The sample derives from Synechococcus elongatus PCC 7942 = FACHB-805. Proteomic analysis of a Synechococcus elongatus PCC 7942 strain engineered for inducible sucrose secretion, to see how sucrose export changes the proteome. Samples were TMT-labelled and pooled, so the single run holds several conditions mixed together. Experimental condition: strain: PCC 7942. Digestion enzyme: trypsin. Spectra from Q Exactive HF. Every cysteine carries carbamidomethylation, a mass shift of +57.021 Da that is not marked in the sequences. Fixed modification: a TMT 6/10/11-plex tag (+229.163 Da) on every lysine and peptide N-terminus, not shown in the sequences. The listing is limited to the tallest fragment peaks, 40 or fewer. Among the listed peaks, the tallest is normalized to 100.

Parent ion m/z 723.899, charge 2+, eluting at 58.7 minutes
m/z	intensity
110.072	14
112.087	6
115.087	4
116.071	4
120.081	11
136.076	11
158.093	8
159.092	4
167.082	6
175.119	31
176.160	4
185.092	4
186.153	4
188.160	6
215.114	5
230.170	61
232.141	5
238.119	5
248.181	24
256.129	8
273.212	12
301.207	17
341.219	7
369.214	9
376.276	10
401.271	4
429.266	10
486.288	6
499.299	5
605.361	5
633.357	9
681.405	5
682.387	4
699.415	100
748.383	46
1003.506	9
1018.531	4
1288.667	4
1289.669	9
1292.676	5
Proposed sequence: AQGFDPSAIVGR
Conf.: very high
Elemental formula: C61[13C]4H104N17[15N]O19; Calculated mass: 1445.7830 Da; Explained intensity: 79%
Assignments: {"immonium R-NH3": 112.087, "immonium F": 120.081, "y1-NH3": 158.093, "internal PS-H2O": 167.082, "y1": 175.119, "internal PS": 185.092, "y2-NH3": 215.114, "tag ion": 230.170, "y2": 232.141, "internal PSA-H2O": 238.119, "internal PSA": 256.129, "a1": 273.212, "b1": 301.207, "internal AIVG": 341.219, "internal PSAI": 369.214, "a2": 401.271, "b2": 429.266, "b3": 486.288, "a4": 605.361, "b4": 633.357, "y7-H2O": 681.405, "y7-NH3": 682.387, "y7": 699.415, "b5": 748.383, "b8": 1003.506, "y10": 1018.531}